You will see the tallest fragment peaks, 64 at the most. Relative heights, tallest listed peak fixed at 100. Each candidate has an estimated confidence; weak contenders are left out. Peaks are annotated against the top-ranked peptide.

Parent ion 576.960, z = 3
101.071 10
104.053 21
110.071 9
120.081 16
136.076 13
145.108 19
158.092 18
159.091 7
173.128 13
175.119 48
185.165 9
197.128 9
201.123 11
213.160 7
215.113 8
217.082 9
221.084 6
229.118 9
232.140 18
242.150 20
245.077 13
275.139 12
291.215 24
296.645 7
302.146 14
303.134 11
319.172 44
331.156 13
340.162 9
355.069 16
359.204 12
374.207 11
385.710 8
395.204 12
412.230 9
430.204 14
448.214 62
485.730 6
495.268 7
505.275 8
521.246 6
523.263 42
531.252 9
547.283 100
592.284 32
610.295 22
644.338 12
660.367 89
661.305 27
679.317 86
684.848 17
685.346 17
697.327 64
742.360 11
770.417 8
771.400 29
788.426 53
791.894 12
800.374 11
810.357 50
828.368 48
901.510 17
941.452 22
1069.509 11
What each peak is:
m/z 175.119: y1
m/z 319.172: y3
m/z 448.214: y4
m/z 547.283: y5
m/z 660.367: y6
m/z 788.426: y7
m/z 901.510: y8
m/z 232.140: b1
m/z 395.204: b2
m/z 523.263: b3
m/z 610.295: b4
m/z 697.327: b5
m/z 828.368: b6
m/z 941.452: b7
m/z 1069.509: b8
m/z 158.092: y1-NH3
m/z 215.113: y2-NH3
m/z 302.146: y3-NH3
m/z 430.204: y4-H2O
m/z 770.417: y7-H2O
m/z 771.400: y7-NH3
m/z 385.710: y7-H2O²⁺
m/z 592.284: b4-H2O
m/z 679.317: b5-H2O
m/z 810.357: b6-H2O
m/z 495.268: a3
m/z 800.374: a6
m/z 185.165: internal LV-CO
m/z 201.123: internal VE-CO
m/z 213.160: internal LV
m/z 217.082: internal ES
m/z 229.118: internal VE
m/z 242.150: internal LQ
m/z 101.071: Q immonium
m/z 104.053: M immonium
m/z 136.076: Y immonium
m/z 145.108: tag ion
Putative IDs:
#1 [+144.1021]-SYQSSMLQLVESGR (high)
Modified residues: an iTRAQ 4-plex tag on the N-terminus
Chemical formula: C70[13C]3H121N20[15N]O25S
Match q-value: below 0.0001
Stretches of unproven order: S12-G13

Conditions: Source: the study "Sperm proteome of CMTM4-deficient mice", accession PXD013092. This sample is of Mus musculus origin. Cmtm4 knockout mice made by CRISPR-Cas9 show male infertility. Sperm proteins from pooled knockout and wild-type mice were compared by iTRAQ-labelled quantitative proteomics. The sample was digested using trypsin. Measurements were performed with Q Exactive as the instrument.